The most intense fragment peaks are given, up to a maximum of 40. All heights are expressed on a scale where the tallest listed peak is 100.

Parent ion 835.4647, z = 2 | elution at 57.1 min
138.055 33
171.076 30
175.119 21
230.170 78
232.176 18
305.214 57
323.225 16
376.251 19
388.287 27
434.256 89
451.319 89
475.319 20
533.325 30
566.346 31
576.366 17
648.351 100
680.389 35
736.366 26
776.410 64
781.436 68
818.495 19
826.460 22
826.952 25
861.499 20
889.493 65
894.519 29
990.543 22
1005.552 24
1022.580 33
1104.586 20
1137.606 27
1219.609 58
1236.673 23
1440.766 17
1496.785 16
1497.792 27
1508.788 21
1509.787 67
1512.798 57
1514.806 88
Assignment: (+304.21)-Q(+0.98)VDQLTNDK(+304.21)
Posterior probability: 99%
Formula: C59[13C]14H122N14[15N]4O25
Precursor mass error: -1.9 ppm
Cleavages seen: 8 of 8
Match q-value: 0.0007
Protein match: Vimentin (VIM, P08670)
Protein positions: 160-168
Taxon: Homo sapiens
Neutral mass: 1668.915 Da
What each peak is:
  648.351 b(3)
  451.319 y(1)
  434.256 b(1)
  781.436 y(4)
  889.493 b(5)
  776.410 b(4)
  1219.609 b(8)
  305.214 intact tag
  680.389 y(3)
  1022.580 y(6)
  566.346 y(2)
  533.325 b(2)
  894.519 y(5)
  1137.606 y(7)
  826.952 p-17^2+
  1005.552 y(6)-17
  1236.673 y(8)
  990.543 b(6)
  826.460 p-18^2+
  861.499 a(5)
  1104.586 b(7)

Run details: Sample species: Homo sapiens. For digestion, trypsin was used. Note that the data were acquired on Orbitrap Exploris 480 with HCD fragmentation.